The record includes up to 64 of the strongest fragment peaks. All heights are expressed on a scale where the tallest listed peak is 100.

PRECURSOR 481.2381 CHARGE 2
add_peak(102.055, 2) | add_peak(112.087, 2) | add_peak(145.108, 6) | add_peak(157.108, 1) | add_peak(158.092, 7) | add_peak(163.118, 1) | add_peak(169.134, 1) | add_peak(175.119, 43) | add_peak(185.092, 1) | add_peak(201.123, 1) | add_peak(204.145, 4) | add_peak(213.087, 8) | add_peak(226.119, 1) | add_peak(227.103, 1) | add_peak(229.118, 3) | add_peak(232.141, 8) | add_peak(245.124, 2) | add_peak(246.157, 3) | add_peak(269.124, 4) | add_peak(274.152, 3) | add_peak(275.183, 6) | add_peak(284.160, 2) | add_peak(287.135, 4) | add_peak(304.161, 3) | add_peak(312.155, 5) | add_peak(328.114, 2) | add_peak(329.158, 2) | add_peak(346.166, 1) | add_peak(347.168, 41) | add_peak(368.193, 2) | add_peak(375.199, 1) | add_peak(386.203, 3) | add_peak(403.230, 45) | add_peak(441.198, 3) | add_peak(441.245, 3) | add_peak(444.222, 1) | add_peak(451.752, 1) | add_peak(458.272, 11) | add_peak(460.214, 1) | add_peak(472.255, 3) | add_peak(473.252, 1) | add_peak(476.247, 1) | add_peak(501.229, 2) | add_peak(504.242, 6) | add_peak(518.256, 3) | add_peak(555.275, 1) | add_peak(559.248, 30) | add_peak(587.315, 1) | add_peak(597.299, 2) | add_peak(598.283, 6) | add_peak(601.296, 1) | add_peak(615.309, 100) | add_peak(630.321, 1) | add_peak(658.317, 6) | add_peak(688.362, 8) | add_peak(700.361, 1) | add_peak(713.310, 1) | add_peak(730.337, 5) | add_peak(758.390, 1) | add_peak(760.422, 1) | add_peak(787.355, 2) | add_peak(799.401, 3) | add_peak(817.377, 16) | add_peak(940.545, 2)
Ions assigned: 175.12 y1 +R | 304.16 y2 +E | 403.23 y3 +V | 518.26 y4 +D | 615.31 y5 +P | 730.34 y6 +D | 232.14 b1 +[+144.1021]-S | 347.17 b2 +D | 444.22 b3 +P | 559.25 b4 +D | 658.32 b5 +V | 787.36 b6 +E | 157.11 y1-H2O | 158.09 y1-NH3 | 287.14 y2-NH3 | 386.20 y3-NH3 | 501.23 y4-NH3 | 597.30 y5-H2O | 598.28 y5-NH3 | 713.31 y6-NH3 | 329.16 b2-H2O | 204.15 a1 | 630.32 a5 | 185.09 int. DP-CO | 201.12 int. VE-CO | 213.09 int. DP | 229.12 int. VE | 312.16 int. PDV | 328.11 int. DPD | 441.20 int. PDVE | 102.06 immonium E | 112.09 immonium R-NH3 | 145.11 whole tag
Candidates, best first:
  [+144.1021]-SDPDVER, 99%
Molecular formula: C36[13C]3H64N11[15N]O16; Calculated monoisotopic mass: 960.4634 Da; Precursor mass error: -1.8 ppm; Bonds covered: 6 of 6; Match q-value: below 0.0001; Protein: Prostaglandin E synthase (Ptges, Q9JM51); Location: 62-68; Taxon: Mus musculus; Observed mass: 960.462 Da

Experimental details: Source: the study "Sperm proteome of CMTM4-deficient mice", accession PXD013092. The origin of the sample is Mus musculus. The sample: material: sperm; itraq mix: Cmtm4 knockout and wild type. The peptides result from digestion with trypsin. Mass spectrometer used: Q Exactive.